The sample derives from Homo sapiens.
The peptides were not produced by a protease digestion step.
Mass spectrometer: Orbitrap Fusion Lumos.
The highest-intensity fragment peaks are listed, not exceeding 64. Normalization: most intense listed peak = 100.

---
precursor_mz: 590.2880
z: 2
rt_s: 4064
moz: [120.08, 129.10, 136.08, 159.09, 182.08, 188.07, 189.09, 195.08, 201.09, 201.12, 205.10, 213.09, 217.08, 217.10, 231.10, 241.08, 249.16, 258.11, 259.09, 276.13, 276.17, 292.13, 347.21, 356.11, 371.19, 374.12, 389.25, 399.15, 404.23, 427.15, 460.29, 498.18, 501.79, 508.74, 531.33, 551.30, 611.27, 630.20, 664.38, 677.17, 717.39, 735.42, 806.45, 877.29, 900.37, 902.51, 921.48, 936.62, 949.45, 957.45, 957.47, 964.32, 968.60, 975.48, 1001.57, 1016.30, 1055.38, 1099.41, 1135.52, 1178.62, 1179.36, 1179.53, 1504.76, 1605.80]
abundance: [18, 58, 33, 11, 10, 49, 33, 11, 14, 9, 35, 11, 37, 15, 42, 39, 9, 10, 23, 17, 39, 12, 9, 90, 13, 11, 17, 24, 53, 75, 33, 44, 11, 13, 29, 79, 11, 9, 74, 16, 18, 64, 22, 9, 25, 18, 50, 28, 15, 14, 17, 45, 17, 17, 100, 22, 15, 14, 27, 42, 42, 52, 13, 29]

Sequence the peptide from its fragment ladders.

The neutral mass of the precursor (m/z 590.2880, 2+) is 1178.561 Da.

Starting from water plus a proton (19.018), the y series reads from the C-terminus:
y1 205.10: +186.08 = W
y2 276.13: +71.03 = A
y3 404.23: +128.10 = K
y4 551.30: +147.07 = F
y5 664.38: +113.08 = L/I
y6 735.42: +71.04 = A
y7 806.45: +71.03 = A
y8 921.48: +115.03 = D
Last y ion to MH+: 258.09 = tentatively E + E

Beginning at a proton (1.007), read the b ions from the N-terminus:
b2 259.09: +258.08 = tentatively E + E
b3 374.12: +115.03 = D
b ion 975.48: +601.36 = a gap, left open
Delta mass, final b ion to full peptide (MH+ minus water): 186.08 = W

Reading, N- to C-terminus: [258.08 Da]DAALFKAW (unresolved stretches are given as masses). L = Leu or Ile.

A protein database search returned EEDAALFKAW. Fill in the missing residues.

- EE: calculated 258.085, observed 258.08
Total: 1178.561 Da calculated, 1178.561 Da from the precursor.

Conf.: 0.99
Fragment assignments: 356.11 (b(3)-18); 551.30 (y(4)); 427.15 (b(4)-18); 664.38 (y(5)); 735.42 (y(6)); 404.23 (y(3)); 921.48 (y(8)); 498.18 (b(5)-18); 231.10 (a(2)); 241.08 (b(2)-18); 276.17 (internal FK); 205.10 (y(1)); 460.29 (internal ALFK); 259.09 (b(2)); 806.45 (y(7)); 120.08 (imm F); 975.48 (b(9)); 389.25 (internal LFK); 276.13 (y(2)); 957.47 (b(9)-18); 371.19 (internal DAAL); 374.12 (b(3)); 611.27 (b(6)-18); 159.09 (imm W); 258.11 (internal DAA); 347.21 (internal FKA)